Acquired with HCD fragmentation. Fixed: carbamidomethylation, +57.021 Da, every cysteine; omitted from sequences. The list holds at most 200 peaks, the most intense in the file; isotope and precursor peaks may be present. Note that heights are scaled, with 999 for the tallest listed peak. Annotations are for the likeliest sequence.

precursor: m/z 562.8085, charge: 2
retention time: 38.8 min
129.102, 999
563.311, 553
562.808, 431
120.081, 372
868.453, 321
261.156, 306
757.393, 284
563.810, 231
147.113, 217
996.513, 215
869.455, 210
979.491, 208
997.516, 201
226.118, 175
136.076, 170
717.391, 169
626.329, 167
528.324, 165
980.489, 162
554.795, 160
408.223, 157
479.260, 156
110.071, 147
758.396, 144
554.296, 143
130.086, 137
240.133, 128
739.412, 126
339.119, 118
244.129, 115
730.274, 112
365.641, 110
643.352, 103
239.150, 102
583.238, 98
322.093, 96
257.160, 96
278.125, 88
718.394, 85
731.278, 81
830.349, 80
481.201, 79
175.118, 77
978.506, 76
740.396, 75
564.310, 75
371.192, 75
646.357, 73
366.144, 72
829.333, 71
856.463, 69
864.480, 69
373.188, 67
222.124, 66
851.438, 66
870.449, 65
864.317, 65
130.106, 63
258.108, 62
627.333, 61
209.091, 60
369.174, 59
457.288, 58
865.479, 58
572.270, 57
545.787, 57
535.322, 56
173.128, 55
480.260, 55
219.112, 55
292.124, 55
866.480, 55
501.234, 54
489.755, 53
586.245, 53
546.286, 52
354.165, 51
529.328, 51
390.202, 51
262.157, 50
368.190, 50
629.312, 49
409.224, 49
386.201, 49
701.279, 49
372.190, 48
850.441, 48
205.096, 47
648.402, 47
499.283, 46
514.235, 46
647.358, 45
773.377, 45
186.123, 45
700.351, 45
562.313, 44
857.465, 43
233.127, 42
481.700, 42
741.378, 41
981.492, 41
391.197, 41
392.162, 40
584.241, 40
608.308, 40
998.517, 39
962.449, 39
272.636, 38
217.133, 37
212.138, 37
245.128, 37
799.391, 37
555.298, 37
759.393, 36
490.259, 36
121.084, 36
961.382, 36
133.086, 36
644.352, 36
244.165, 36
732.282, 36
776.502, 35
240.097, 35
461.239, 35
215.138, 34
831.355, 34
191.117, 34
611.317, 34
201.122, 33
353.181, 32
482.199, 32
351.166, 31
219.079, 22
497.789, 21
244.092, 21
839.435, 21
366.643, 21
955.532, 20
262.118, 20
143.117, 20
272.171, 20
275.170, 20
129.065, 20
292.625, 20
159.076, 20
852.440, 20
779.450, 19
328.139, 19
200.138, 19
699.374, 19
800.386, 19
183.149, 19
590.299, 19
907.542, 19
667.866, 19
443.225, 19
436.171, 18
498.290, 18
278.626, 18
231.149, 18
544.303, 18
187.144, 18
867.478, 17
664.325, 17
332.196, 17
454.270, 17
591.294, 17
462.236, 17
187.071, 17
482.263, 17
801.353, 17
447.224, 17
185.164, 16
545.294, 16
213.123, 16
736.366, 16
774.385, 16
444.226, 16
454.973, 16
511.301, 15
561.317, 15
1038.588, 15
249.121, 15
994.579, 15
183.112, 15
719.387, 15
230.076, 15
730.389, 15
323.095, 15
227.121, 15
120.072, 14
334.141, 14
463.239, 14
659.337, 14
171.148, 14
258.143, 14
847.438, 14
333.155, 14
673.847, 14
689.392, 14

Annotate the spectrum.
y1 +K (147.113), y2 +N (261.156), y3 +F (408.223), y4 +A (479.260), y4^2+ (240.133), y5 +F (626.329), y6 +L (739.412), y7 +E (868.453), y8 +Q (996.513), b2 +KQ (257.160), b3 +E (386.201), b4 +L (499.283), b5 +F (646.357), b6 +A (717.391), b8 +FN (978.506), b8^2+ (489.755), y1-18 (129.102), y1-17 (130.086), y2-17 (244.129), y3-17 (391.197), y4-17 (462.236), y7-18 (850.441), y8-17 (979.491), b2-18 (239.150), b3-18 (368.190), b3-17 (369.174), b4-17 (482.263), b6-18 (699.374), b7-17 (847.438), a6 (689.392), parent-17^2+ (554.296), parent^2+ (562.808), int LFA (332.196), int AFN (333.155), int QEL-18 (353.181), int QEL (371.192), int ELF-18 (372.190), int ELF (390.202), int ELFA (461.239), imm(F) (120.081), imm(F) M+1 (121.084), y1-18 M+1 (130.106), y2 M+1 (262.157), y3 M+1 (409.224), y4 M+1 (480.260), b8^2+ M+1 (490.259), parent-17^2+ M+1 (554.795), parent-17^2+ M+2 (555.298), parent^2+ M+1 (563.311), parent^2+ M+2 (563.810), parent^2+ M+3 (564.310), y5 M+1 (627.333), b5 M+1 (647.358), b6 M+1 (718.394), y7 M+1 (869.455), y8-17 M+1 (980.489), y8-17 M+2 (981.492), y8 M+1 (997.516), y8 M+2 (998.517)

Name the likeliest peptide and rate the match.
KQELFAFNK (99%)

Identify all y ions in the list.
y1, y2, y3, y4, y5, y6, y7 and y8.

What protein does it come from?
Lethal(2) giant larvae protein homolog 1 (LLGL1, Q15334), residues 19 to 27.

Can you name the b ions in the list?
b2, b3, b4, b5, b6 and b8.